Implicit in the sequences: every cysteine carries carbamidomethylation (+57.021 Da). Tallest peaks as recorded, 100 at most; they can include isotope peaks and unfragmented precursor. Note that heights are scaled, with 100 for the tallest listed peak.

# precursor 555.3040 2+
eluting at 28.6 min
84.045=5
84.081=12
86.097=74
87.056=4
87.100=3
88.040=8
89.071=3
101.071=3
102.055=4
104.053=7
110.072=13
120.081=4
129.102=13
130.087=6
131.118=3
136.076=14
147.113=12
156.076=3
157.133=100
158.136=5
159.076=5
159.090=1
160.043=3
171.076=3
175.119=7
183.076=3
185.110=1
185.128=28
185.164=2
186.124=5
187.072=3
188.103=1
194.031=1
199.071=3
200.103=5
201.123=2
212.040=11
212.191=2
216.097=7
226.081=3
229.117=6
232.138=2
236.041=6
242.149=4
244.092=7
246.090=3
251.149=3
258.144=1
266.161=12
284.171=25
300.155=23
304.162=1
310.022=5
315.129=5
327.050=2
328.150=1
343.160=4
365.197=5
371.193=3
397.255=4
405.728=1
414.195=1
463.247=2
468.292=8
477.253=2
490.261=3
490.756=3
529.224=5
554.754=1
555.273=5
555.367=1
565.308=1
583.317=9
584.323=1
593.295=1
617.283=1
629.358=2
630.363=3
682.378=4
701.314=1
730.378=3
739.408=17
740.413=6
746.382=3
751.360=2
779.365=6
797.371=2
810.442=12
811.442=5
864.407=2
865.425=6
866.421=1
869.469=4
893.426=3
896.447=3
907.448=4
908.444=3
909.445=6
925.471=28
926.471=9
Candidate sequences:
1) AIDAGVDAIHK [99%]
Molecular formula: C48H80N14O16
Calculated mass: 1108.5877 Da
Precursor mass error: +5.2 ppm
Bond coverage: 8 of 10
Measured neutral mass: 1108.593 Da
Order not fixed by the main ion series: A1-I2, G5-V6
Peaks accounted for: 84.08 (imm. K-NH3), 86.10 (imm. L/I), 87.10 (imm. L/I isotope), 88.04 (imm. D), 110.07 (imm. H), 129.10 (y1-H2O), 130.09 (y1-NH3), 147.11 (y1), 157.13 (a2), 158.14 (a2 isotope), 159.08 (int. DA-CO), 185.13 (b2), 187.07 (int. DA), 201.12 (int. ID-CO), 229.12 (int. ID), 244.09 (int. DAG), 251.15 (int. IH), 266.16 (y2-H2O), 284.17 (y2), 300.16 (b3), 343.16 (int. DAGV), 371.19 (b4), 397.26 (y3), 405.73 (y8++), 468.29 (y4), 565.31 (y5-H2O), 583.32 (y5), 584.32 (y5 isotope), 739.41 (y7), 740.41 (y7 isotope), 810.44 (y8), 811.44 (y8 isotope), 925.47 (y9), 926.47 (y9 isotope)

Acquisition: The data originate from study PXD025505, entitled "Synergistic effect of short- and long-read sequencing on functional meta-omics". Conditions of this sample: organism: human gut metagenome; material: feces; clinical group: healthy; extract: protein fraction from sequential DNA/RNA/protein extraction, in-gel tryptic digest. Cleaved with trypsin. The mass spectrometer used for acquisition was Q Exactive HF.